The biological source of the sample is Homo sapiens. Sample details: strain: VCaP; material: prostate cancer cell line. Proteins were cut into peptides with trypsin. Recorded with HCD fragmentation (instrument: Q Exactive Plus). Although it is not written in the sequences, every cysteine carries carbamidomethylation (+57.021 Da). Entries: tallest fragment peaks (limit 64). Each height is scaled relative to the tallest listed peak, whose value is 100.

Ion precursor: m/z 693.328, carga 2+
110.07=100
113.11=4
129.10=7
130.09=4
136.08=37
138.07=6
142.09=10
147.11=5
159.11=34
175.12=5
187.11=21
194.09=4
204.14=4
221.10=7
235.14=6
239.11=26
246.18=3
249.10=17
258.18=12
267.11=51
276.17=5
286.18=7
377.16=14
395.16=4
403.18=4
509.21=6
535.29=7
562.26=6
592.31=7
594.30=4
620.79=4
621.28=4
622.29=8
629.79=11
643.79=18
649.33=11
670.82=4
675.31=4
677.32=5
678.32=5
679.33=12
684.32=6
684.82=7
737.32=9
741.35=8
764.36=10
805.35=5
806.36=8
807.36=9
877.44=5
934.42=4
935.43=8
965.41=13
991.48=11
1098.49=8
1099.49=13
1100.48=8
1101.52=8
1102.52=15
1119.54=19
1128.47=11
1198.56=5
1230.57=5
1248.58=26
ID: HMIMHSGNPAYK [likely, 65%]; HEATREAWEEK [unlikely, 15%]
More than one peptide fits the precursor and some of the fragments.
Precursor neutral mass: 1384.641 Da
Assigned peaks (first sequence):
immonium H	110.07
immonium Y	136.08
y11+	1248.58
y6+	649.33
b6+	737.32
y1-H2O+	129.10
y5+	592.31
p-NH3++	684.82
p-H2O++	684.32
y1+	147.11
y11-H2O+	1230.57
y1-NH3+	130.09